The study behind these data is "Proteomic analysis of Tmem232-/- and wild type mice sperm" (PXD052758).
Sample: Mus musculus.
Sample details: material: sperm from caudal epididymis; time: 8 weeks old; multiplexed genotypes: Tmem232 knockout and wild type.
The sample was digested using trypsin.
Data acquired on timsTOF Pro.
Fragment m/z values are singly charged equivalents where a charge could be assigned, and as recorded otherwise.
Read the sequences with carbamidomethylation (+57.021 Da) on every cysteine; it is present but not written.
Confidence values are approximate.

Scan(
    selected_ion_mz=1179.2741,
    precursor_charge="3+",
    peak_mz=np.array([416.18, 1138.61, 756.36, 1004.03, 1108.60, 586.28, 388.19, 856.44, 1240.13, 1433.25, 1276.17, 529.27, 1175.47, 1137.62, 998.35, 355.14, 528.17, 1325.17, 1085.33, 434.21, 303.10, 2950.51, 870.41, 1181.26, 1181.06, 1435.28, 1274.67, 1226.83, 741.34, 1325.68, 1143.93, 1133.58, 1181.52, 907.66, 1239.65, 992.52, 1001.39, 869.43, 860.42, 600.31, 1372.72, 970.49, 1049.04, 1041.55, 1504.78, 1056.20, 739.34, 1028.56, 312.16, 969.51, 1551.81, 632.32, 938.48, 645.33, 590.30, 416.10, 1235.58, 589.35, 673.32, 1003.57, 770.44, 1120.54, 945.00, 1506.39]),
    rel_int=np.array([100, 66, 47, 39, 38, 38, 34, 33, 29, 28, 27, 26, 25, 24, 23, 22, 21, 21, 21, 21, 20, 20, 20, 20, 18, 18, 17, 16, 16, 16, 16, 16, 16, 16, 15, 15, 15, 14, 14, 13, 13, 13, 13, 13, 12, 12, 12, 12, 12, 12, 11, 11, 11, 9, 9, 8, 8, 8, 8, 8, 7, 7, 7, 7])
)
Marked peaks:
ion	m/z
b2+	303.10
a3+	388.19
b3+	416.18
b4+	529.27
b5+	586.28
a6+	645.33
b6+	673.32
b7-H2O+	756.36
y8+	856.44
b8-H2O+	869.43
b18-H2O++	938.48
y9+	969.51
b9-H2O+	970.49
y11+	1137.62
y25++	1274.67
y26++	1325.17
y27-H2O++	1372.72
y31-H2O++	1551.81
y29+	2950.51
Peptide call: (ac)-MELLGSTLTATYAHPPPASASFLPAIGTITSSYK (strong, 90%)
Modified residues: acetylation on the N-terminus
Calculated monoisotopic mass: 3534.7956 Da
Mass error: +1.4 ppm
Explained intensity: 37%
Cleavages seen: 10 of 33
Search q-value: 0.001
Protein: Tektin-3 (Tekt3, Q6X6Z7)
Protein positions: 1-34
Taxon: Mus musculus
Measured neutral mass: 3534.800 Da
Residues whose order the peaks leave open: M1-E2, T7-L8, A10-L23, P24-A25, G27-K34